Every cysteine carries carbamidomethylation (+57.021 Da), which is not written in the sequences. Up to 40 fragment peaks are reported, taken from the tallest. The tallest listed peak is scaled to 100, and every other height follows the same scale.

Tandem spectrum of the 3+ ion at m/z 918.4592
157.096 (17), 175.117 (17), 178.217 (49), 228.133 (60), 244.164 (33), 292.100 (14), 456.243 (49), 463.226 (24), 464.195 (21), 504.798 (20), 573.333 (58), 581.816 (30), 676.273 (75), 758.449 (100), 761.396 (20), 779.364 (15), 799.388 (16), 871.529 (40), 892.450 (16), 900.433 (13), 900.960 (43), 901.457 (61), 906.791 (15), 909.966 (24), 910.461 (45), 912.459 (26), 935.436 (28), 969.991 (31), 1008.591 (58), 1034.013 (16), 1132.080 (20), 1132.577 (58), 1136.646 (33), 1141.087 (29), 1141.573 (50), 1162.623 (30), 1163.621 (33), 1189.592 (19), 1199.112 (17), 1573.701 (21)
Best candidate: GVAMNPVEHPFGGGNH(ox)QHIGKPSTIR
How sure: 60%
Alternatives: GVAMNPVEHP(ox)FGGGNHQHIGKPSTIR (confidence 20%); GVAM(ox)NPVEHPFGGGNHQHIGKPSTIR (confidence 10%)
Source protein: Large ribosomal subunit protein uL2 (RPL8, P62917) | Position in protein: 201-226 | Measured neutral mass: 2752.356 Da
Annotation under the best match:
157.096 17 b2
175.117 17 y1
178.217 49 n/a
228.133 60 b3
244.164 33 n/a
292.100 14 n/a
456.243 49 n/a
463.226 24 internal PVEH
464.195 21 n/a
504.798 20 y9^2
573.333 58 y5
581.816 30 n/a
676.273 75 n/a
758.449 100 y7
761.396 20 n/a
779.364 15 n/a
799.388 16 n/a
871.529 40 y8
892.450 16 n/a
900.433 13 n/a
900.960 43 y17-H2O^2
901.457 61 y17-NH3^2
906.791 15 n/a
909.966 24 y17^2
910.461 45 y17^2 isotope
912.459 26 precursor-H2O^3
935.436 28 b9
969.991 31 y18-NH3^2
1008.591 58 y9
1034.013 16 y19-H2O^2
1132.080 20 y21-H2O^2
1132.577 58 n/a
1136.646 33 y10
1141.087 29 y21^2
1141.573 50 n/a
1162.623 30 n/a
1163.621 33 n/a
1189.592 19 y22-NH3^2
1199.112 17 n/a
1573.701 21 n/a

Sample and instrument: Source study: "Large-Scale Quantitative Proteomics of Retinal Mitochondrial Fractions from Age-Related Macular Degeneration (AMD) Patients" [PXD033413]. The sample comes from Homo sapiens. Proteolytic enzyme: trypsin. Recorded on Orbitrap Fusion Lumos.